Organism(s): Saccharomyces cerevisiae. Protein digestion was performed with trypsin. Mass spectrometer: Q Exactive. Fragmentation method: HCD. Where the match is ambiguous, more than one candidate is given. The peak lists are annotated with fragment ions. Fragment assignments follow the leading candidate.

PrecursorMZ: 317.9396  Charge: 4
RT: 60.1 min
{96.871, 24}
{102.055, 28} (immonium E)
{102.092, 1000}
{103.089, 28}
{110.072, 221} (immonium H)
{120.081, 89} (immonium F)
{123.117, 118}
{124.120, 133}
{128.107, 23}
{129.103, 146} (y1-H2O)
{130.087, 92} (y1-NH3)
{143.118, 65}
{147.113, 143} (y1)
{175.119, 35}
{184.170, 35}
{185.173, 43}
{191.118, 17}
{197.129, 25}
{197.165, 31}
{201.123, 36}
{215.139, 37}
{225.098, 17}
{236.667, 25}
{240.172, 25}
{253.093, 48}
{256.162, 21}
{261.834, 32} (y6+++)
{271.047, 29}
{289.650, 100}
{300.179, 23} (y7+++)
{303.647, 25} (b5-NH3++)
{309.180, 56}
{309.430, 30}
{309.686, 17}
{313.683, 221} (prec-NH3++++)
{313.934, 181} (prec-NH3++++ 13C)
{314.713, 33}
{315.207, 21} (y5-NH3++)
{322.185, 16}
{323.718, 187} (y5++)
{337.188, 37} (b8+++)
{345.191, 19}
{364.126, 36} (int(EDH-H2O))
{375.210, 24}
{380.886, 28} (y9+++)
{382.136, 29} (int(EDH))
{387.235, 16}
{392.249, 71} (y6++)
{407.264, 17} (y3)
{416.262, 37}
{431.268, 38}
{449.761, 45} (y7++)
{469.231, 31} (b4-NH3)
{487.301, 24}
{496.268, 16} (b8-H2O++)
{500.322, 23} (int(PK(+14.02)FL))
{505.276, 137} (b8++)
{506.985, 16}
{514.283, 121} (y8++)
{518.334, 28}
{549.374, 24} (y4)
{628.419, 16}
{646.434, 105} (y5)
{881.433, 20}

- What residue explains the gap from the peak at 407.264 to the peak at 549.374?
  The separation is 142.110, consistent with lysine (K) with methylation at residue mass 142.111.

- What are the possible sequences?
  KLEDHPK(+14.02)FLK - 0.90